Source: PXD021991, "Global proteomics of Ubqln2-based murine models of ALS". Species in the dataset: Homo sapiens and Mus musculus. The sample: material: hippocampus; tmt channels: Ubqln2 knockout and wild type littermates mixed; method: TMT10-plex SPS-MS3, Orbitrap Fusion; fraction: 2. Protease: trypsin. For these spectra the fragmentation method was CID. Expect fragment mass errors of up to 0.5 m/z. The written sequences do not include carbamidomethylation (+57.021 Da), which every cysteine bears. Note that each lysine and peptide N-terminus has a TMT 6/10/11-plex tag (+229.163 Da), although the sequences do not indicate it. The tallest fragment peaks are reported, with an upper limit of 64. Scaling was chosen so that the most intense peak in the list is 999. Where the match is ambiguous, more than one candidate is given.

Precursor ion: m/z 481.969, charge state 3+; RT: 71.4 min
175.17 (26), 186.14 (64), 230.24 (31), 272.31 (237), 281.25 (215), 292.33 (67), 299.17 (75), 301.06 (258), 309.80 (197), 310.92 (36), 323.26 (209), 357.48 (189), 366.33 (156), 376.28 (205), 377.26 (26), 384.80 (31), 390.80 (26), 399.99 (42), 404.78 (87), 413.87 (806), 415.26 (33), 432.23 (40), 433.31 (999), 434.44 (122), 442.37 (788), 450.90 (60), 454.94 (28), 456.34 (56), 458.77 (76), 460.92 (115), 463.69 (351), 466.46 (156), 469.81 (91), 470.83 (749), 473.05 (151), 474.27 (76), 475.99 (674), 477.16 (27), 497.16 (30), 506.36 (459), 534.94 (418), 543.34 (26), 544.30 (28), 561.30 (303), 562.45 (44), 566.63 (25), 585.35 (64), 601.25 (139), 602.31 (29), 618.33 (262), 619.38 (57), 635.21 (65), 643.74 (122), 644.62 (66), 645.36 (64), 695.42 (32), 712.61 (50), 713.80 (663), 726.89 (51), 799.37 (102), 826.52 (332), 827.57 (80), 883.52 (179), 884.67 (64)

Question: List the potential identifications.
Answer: LIEQLGQGK [0.99]

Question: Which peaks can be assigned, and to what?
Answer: 281.25 -> y3^2+; 309.80 -> y4^2+; 366.33 -> y5^2+; 376.28 -> y1; 377.26 -> y1 M+1; 404.78 -> b5-H2O^2+; 413.87 -> b5^2+; 415.26 -> y2-H2O; 433.31 -> y2; 434.44 -> y2 M+1; 442.37 -> b6^2+; 456.34 -> b2; 475.99 -> precursor-H2O^3+; 506.36 -> b7^2+; 534.94 -> b8^2+; 544.30 -> y3-NH3; 561.30 -> y3; 562.45 -> y3 M+1; 585.35 -> b3; 618.33 -> y4; 619.38 -> y4 M+1; 695.42 -> b4-H2O; 826.52 -> b5; 827.57 -> b5 M+1; 883.52 -> b6; 884.67 -> b6 M+1

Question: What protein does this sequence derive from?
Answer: Serine/threonine-protein phosphatase 4 regulatory subunit 4 (PPP4R4, Q6NUP7, Homo sapiens), residues 570 to 578; the same sequence is also encoded elsewhere (other genes: 1).

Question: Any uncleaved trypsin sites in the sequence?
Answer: The peptide contains none.